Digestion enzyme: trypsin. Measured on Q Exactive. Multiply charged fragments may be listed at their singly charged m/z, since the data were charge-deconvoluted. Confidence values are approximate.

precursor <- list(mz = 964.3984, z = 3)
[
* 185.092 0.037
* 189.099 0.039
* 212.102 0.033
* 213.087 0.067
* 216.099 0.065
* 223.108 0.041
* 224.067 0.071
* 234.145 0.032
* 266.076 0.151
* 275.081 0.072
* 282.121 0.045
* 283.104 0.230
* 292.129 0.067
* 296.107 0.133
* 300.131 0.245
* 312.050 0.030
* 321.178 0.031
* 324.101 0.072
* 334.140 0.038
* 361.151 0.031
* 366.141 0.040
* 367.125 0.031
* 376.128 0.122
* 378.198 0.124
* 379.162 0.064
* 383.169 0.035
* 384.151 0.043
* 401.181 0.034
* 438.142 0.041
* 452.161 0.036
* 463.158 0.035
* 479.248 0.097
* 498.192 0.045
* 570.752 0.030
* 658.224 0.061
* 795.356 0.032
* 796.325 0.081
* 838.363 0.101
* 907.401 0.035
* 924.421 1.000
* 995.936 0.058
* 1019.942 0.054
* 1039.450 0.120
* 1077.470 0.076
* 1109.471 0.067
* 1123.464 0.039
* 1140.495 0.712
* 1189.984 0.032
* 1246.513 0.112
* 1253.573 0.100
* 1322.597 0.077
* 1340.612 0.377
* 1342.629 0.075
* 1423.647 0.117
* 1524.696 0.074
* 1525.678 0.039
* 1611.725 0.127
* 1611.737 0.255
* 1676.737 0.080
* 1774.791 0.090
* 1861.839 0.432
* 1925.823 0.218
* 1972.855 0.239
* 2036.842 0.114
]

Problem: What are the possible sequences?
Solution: NGQTNC[Carbamidomethyl]YQSYSTM[Oxidation]SITDC[Carbamidomethyl]RETGSSK, very high, 99%

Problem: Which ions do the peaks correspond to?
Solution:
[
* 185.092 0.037 ?
* 189.099 0.039 ?
* 212.102 0.033 ?
* 213.087 0.067 ?
* 216.099 0.065 TN internal
* 223.108 0.041 ?
* 224.067 0.071 ?
* 234.145 0.032 y2
* 266.076 0.151 ?
* 275.081 0.072 NC[Carbamidomethyl] internal
* 282.121 0.045 b3-H2O
* 283.104 0.230 b3-NH3
* 292.129 0.067 YQ internal
* 296.107 0.133 C[Carbamidomethyl]Y-CO internal
* 300.131 0.245 b3
* 312.050 0.030 ?
* 321.178 0.031 y3
* 324.101 0.072 C[Carbamidomethyl]Y internal
* 334.140 0.038 ?
* 361.151 0.031 YQS-H2O internal
* 366.141 0.040 ?
* 367.125 0.031 ?
* 376.128 0.122 TNC[Carbamidomethyl] internal
* 378.198 0.124 y4
* 379.162 0.064 YQS internal
* 383.169 0.035 b4-H2O
* 384.151 0.043 b4-NH3
* 401.181 0.034 b4
* 438.142 0.041 NC[Carbamidomethyl]Y internal
* 452.161 0.036 C[Carbamidomethyl]YQ internal
* 463.158 0.035 ?
* 479.248 0.097 y5
* 498.192 0.045 b5-NH3
* 570.752 0.030 y10++
* 658.224 0.061 b6-NH3
* 795.356 0.032 ?
* 796.325 0.081 ?
* 838.363 0.101 y15++
* 907.401 0.035 y8-NH3
* 924.421 1.000 y8
* 995.936 0.058 ?
* 1019.942 0.054 ?
* 1039.450 0.120 y9
* 1077.470 0.076 ?
* 1109.471 0.067 ?
* 1123.464 0.039 y10-NH3
* 1140.495 0.712 y10
* 1189.984 0.032 ?
* 1246.513 0.112 ?
* 1253.573 0.100 y11
* 1322.597 0.077 y12-H2O
* 1340.612 0.377 y12
* 1342.629 0.075 ?
* 1423.647 0.117 y13-CH4SO
* 1524.696 0.074 y14-CH4SO
* 1525.678 0.039 ?
* 1611.725 0.127 y15-CH4SO
* 1611.737 0.255 ?
* 1676.737 0.080 ?
* 1774.791 0.090 y16-CH4SO
* 1861.839 0.432 ?
* 1925.823 0.218 y17
* 1972.855 0.239 ?
* 2036.842 0.114 y18-NH3
]

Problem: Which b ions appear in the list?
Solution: b3 and b4.

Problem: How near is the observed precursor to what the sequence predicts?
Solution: Error in ppm: -2.4 (calculated m/z 964.4007).

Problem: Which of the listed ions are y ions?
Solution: y2, y3, y4, y5, y8, y9, y10, y11, y12, y15 and y17.